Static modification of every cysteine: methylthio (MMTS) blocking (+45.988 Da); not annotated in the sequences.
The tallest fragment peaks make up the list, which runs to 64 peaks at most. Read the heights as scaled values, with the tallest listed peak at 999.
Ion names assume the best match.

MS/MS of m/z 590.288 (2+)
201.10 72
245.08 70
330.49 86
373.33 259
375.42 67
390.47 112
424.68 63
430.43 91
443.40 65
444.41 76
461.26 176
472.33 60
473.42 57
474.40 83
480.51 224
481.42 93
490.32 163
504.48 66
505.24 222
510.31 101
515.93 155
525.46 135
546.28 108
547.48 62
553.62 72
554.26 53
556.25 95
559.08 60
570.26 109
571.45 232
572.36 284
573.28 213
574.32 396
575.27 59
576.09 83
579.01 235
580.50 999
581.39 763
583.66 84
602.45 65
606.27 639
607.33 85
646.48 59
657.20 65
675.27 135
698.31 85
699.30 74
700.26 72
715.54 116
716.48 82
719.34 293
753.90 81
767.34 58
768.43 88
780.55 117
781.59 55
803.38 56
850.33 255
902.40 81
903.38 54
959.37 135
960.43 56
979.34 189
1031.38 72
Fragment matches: y4 505.24, y5 +T 606.27, y6 +I 719.34, y7 +M 850.33, y8 +E 979.34, y8²⁺ 490.32, b2 +SL 201.10, b4 +EM 461.26, b5 +I 574.32, b6 +T 675.27, b5-H2O 556.25, b6-H2O 657.20, b5 M+1 575.27, y5 M+1 607.33
Assignment: SLEMITDSQR
Est. probability: 99%
Calculated mass: 1178.5601 Da | Intensity explained: 30% | Bond coverage: 5 of 9 | Protein match: Uncharacterized protein (BEMITA_LOCUS8609, A0A9P0AFT7) | Residues: 1121-1130 | Protein's organism: Bemisia tabaci | Observed mass: 1178.561 Da

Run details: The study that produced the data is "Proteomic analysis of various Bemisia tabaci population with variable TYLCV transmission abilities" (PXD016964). The analysed material came from Bemisia tabaci. The sample: material: whole adult insects; medium: cotton seedlings. Proteolysis was carried out with trypsin. For these measurements the instrument was LTQ Orbitrap Velos. Fragment m/z values are accurate only to about 0.5.